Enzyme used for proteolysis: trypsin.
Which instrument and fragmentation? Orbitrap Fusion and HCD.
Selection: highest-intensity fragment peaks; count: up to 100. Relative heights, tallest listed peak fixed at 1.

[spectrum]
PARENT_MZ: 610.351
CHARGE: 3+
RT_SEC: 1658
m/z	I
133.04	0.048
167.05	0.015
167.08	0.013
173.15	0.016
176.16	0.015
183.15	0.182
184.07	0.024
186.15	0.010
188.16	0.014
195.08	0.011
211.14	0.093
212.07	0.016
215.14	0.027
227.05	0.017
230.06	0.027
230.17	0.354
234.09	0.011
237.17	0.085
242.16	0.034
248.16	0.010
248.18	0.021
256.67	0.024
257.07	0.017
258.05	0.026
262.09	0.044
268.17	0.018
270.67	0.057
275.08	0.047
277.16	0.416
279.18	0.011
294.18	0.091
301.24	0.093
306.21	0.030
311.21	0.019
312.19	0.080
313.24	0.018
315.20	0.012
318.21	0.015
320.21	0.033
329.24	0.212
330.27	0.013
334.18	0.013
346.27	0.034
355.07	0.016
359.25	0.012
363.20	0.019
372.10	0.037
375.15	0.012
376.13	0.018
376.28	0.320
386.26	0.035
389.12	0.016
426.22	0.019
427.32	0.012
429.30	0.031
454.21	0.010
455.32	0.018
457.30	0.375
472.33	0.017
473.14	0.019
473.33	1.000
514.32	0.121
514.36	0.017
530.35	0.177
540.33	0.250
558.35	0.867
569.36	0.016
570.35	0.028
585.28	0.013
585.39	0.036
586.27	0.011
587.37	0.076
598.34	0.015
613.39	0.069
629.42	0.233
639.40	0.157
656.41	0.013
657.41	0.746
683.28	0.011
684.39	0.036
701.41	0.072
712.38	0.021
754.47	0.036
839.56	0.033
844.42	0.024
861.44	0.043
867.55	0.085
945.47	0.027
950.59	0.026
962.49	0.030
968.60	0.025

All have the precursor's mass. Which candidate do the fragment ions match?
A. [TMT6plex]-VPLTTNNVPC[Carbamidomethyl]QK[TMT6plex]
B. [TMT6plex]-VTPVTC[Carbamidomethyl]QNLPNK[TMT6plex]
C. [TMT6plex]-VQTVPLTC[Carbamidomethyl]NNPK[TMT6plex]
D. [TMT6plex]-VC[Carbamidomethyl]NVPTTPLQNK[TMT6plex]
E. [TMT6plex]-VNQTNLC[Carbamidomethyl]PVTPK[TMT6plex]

Answer: C
Matched b and y ions per candidate: 2 for A, 3 for B, 14 for C, 2 for D and 4 for E.

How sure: firm
Fragment assignments: [(133.04, "C(cam) immonium"), (183.15, "int(PL-CO)"), (211.14, "int(PL)"), (215.14, "int(LT)"), (230.17, "cleaved tag"), (234.09, "int(TC[Carbamidomethyl]-CO)"), (237.17, "y2^2"), (262.09, "int(TC[Carbamidomethyl])"), (275.08, "int(C[Carbamidomethyl]N)"), (294.18, "int(PLT-H2O)"), (301.24, "a1"), (312.19, "int(PLT)"), (329.24, "b1"), (359.25, "y1-NH3"), (376.13, "int(TC[Carbamidomethyl]N)"), (376.28, "y1"), (389.12, "int(C[Carbamidomethyl]NN)"), (429.30, "a2"), (455.32, "y2-H2O"), (457.30, "b2"), (473.33, "y2"), (530.35, "a3"), (540.33, "b3-H2O"), (558.35, "b3"), (569.36, "y3-H2O"), (570.35, "y3-NH3"), (586.27, "int(PLTC[Carbamidomethyl]N)"), (587.37, "y3"), (629.42, "a4"), (639.40, "b4-H2O"), (657.41, "b4"), (684.39, "y4-NH3"), (701.41, "y4"), (754.47, "b5"), (839.56, "a6"), (844.42, "y5-NH3"), (861.44, "y5"), (867.55, "b6"), (945.47, "y6-NH3"), (950.59, "b7-H2O"), (962.49, "y6"), (968.60, "b7")]